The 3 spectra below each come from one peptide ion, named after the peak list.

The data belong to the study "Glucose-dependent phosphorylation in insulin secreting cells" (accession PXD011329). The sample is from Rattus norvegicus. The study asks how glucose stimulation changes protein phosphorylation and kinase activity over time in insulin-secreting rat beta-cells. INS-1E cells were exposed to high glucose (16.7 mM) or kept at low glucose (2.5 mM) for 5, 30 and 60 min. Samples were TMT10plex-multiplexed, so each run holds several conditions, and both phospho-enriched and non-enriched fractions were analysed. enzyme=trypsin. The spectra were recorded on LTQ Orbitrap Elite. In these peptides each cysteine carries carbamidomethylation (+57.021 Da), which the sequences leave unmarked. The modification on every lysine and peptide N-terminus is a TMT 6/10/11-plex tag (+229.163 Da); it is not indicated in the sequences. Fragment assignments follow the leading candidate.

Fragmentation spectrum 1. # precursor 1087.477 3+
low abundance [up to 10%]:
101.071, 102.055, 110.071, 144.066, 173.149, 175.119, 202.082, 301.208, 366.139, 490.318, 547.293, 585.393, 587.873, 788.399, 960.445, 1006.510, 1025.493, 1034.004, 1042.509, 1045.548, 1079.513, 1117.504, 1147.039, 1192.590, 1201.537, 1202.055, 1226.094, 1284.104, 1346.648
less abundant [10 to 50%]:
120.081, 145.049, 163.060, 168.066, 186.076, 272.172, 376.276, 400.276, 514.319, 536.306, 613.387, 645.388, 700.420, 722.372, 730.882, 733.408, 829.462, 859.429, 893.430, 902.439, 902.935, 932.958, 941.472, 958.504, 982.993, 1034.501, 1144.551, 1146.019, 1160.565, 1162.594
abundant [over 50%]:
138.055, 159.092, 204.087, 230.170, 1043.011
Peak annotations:
102.055 immonium E
138.055 HexNAc fragment
144.066 HexNAc fragment
159.092 immonium W
168.066 HexNAc-2H2O
186.076 HexNAc-H2O
204.087 HexNAc
230.170 cleaved tag
366.139 HexHexNAc
376.276 y1
490.318 y2
733.408 y4
893.430 y5
941.472 Y0(2+)
1043.011 Y1(2+)
1079.513 y6
1144.551 Y2(2+)
1192.590 y7
Call: N[Glycan:HexNAc2Hex6]VSCLWCNENK (prob. 0.90)
Monoisotopic mass: 3259.4036 Da | Protein's organism: Rattus norvegicus | Residues whose order the peaks leave open: N1-C4, N8-E9

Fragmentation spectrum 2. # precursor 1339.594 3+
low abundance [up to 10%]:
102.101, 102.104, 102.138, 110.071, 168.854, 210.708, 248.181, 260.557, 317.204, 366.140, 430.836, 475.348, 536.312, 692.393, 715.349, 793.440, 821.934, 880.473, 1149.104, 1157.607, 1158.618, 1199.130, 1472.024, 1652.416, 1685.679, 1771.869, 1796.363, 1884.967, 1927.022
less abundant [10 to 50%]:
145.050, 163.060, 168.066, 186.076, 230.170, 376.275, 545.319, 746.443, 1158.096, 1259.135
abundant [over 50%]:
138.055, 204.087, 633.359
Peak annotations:
138.055 HexNAc fragment
168.066 HexNAc-2H2O
186.076 HexNAc-H2O
204.087 HexNAc
317.204 b1
366.140 HexHexNAc
376.275 y1
536.312 y2
545.319 b3
633.359 y3
692.393 b4
746.443 y4
793.440 b5
880.473 b6
1157.607 Y0(2+)
1259.135 Y1(2+)
Call: SVEFTSCN[Glycan:HexNAc2Hex8]DTVVIPCK (prob. 0.90)
Monoisotopic mass: 4015.7564 Da | Protein's organism: Rattus norvegicus | Residues whose order the peaks leave open: V2-E3, C7-V12

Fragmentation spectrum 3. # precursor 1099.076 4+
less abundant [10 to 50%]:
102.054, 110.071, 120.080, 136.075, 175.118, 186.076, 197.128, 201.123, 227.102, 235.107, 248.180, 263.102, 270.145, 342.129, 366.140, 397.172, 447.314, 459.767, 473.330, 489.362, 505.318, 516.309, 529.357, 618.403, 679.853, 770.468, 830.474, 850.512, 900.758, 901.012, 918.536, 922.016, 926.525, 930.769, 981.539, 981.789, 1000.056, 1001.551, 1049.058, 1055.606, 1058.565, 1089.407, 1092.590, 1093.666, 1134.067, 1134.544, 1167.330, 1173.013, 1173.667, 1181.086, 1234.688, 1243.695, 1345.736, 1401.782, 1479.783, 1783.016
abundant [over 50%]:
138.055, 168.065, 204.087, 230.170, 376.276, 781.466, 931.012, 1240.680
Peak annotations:
102.054 immonium E
110.071 immonium H
136.075 immonium Y
138.055 HexNAc fragment
168.065 HexNAc-2H2O
186.076 HexNAc-H2O
201.123 internal-VT
204.087 HexNAc
230.170 cleaved tag
366.140 HexHexNAc
376.276 y1
459.767 y5(2+)
505.318 y2
516.309 y6(2+)
529.357 b3
618.403 y3
781.466 y4
830.474 b6
850.512 b12(2+)
918.536 y5
930.769 Y1(4+)
931.012 Y1(4+)+i
981.539 Y2(4+)
981.789 Y2(4+)+i
1001.551 b8
1240.680 Y1(3+)
Call: TVVTEAGNLLKDNATEEEILHYLEK, glycosylated (about 876 Da of glycan, composition uncertain) (prob. 0.90)